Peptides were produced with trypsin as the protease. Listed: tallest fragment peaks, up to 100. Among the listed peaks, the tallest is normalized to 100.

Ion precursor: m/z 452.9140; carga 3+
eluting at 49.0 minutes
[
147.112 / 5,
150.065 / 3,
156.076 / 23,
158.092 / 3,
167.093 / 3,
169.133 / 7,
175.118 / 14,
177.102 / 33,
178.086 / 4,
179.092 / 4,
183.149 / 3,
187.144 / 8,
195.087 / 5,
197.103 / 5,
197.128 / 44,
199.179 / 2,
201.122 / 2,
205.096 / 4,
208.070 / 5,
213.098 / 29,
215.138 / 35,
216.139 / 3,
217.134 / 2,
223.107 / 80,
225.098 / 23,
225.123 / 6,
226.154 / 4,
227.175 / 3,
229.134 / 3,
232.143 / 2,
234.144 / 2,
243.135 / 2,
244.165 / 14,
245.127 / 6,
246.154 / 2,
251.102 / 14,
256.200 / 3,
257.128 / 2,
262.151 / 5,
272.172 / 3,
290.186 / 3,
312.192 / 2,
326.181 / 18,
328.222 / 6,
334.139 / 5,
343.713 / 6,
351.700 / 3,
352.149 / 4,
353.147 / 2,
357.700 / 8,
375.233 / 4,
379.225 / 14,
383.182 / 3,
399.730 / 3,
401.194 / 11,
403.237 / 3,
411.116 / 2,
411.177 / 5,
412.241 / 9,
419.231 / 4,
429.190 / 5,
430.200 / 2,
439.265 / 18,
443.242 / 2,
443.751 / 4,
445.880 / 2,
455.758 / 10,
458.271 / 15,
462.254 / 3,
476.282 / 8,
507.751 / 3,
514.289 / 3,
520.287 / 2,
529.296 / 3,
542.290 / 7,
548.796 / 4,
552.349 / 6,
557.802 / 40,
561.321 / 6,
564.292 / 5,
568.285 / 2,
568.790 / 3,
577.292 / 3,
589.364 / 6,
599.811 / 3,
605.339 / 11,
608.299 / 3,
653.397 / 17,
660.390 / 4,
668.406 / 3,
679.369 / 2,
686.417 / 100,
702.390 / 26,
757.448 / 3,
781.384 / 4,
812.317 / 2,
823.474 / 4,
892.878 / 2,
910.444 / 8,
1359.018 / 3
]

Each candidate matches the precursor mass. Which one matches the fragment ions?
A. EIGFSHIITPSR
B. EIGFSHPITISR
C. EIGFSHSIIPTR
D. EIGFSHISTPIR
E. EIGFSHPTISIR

Option: B; peptide: EIGFSHPITISR. The counts of b and y ions that match are 10 for A, 13 for B, 9 for C, 9 for D and 11 for E.

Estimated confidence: firm
Annotated peaks:
158.092  y1-NH3
175.118  y1
215.138  a2
225.123  b2-H2O
243.135  b2
245.127  y2-NH3
262.151  y2
312.192  internal-PIT
328.222  internal-ITI
343.713  y6++
375.233  y3
403.237  y7-H2O++
412.241  y7++
429.190  internal-GFSH
455.758  y8++
458.271  y4-H2O
476.282  y4
520.287  y9-H2O++
529.296  y9++
548.796  y10-H2O++
557.802  y10++
589.364  y5
605.339  y11-H2O++
668.406  y6-H2O
686.417  y6
823.474  y7